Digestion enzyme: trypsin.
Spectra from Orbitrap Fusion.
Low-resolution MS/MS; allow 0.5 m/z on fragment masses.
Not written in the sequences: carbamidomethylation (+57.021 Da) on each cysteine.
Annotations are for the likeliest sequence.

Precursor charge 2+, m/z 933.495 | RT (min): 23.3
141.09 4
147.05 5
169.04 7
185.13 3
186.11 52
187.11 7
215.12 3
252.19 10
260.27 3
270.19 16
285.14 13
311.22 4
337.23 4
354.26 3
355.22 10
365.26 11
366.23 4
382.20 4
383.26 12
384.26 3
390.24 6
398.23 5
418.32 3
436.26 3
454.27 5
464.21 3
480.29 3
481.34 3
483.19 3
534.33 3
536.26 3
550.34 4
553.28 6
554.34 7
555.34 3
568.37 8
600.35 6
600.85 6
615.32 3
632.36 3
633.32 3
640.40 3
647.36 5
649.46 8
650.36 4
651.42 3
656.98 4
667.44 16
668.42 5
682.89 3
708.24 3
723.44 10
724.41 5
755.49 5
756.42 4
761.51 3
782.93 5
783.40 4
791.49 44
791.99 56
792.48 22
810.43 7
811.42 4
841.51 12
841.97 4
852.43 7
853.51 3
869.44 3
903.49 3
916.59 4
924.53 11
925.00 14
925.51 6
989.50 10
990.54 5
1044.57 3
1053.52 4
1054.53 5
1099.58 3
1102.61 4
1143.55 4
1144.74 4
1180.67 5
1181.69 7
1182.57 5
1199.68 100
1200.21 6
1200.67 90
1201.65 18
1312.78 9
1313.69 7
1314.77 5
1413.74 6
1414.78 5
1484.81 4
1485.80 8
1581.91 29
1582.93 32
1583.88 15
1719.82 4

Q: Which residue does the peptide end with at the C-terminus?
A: Residue: lysine (K).

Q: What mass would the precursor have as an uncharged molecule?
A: That works out to 1864.975 Da: (m/z − 1.00728) × 2.

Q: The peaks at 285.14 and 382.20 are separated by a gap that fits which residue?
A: Observed 97.06, residue mass 97.05, matched to proline (P).

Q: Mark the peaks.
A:
147.05  y1
390.24  y4
553.28  y5
723.44  y7
852.43  y8
989.50  y9
1102.61  y10
1199.68  y11
600.35  y11^2
1312.78  y12
656.98  y12^2
1413.74  y13
1484.81  y14
1581.91  y15
791.49  y15^2
186.11  b2
285.14  b3
382.20  b4
554.34  b6
667.44  b7
1143.55  b11
1719.82  b17
1181.69  y11-H2O
169.04  b2-NH3
365.26  b4-NH3
436.26  b5-NH3
354.26  a4
924.53  precursor-H2O^2
366.23  b4-NH3 iso1
555.34  b6 iso1
668.42  b7 iso1
724.41  y7 iso1
853.51  y8 iso1
990.54  y9 iso1
1144.74  b11 iso1
1414.78  y13 iso1
1582.93  y15 iso1

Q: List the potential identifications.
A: ANVPATIPIHEGIYGGEK
Confidence: 0.99

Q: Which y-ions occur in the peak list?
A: y1, y4, y5, y7, y8, y9, y10, y11, y12, y13, y14 and y15.

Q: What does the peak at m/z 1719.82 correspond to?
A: m/z 1719.82 = b17; the first 17 residues (ANVPATIPIHEGIYGGE), charge 1+.

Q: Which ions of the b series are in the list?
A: b2, b3, b4, b6, b7, b11 and b17.